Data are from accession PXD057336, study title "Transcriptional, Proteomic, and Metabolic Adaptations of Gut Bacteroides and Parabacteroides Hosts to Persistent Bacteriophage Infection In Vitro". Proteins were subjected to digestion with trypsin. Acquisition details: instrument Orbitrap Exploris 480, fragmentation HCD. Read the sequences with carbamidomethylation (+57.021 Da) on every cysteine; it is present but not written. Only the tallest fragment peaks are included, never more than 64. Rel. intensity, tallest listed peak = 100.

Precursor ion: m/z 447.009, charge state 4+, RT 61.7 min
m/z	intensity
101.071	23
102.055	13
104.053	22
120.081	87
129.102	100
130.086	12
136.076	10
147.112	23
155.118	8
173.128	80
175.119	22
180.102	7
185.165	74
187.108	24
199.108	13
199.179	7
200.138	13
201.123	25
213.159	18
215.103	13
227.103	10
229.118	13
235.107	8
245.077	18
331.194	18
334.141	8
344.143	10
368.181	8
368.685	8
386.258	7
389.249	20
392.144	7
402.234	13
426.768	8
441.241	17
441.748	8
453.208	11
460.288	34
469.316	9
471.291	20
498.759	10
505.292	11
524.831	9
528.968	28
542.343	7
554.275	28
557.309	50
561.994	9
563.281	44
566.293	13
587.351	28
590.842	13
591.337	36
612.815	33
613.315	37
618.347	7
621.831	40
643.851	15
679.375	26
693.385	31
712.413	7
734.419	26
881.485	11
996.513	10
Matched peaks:
imm. Q 101.071
imm. E 102.055
y1-H2O 129.102
y1-NH3 130.086
y1 147.112
a2 173.128
y2-H2O 200.138
b2 201.123
y7 2+ 386.258
y14 3+ 505.292
y15 3+ 528.968
y16 3+ 561.994
y12 2+ 643.851
y13 2+ 693.385
Proposed sequence: TVAKVDEAAEALKQIAK
Confidence in the match: 90%
Modified residues: none
Chemical formula: C78H137N21O26
Theoretical neutral mass: 1784.0044 Da
Cleavages seen: 7 of 16
Observed mass: 1784.007 Da
Residues whose order the peaks leave open: D6-E10, A11-A16
Probably mixed in: LVEDFFGKAPSK/3 at m/z 446.57, with b2 213.159, y4 402.234, y6 587.351, y7 734.419, y8 881.485, y9 996.513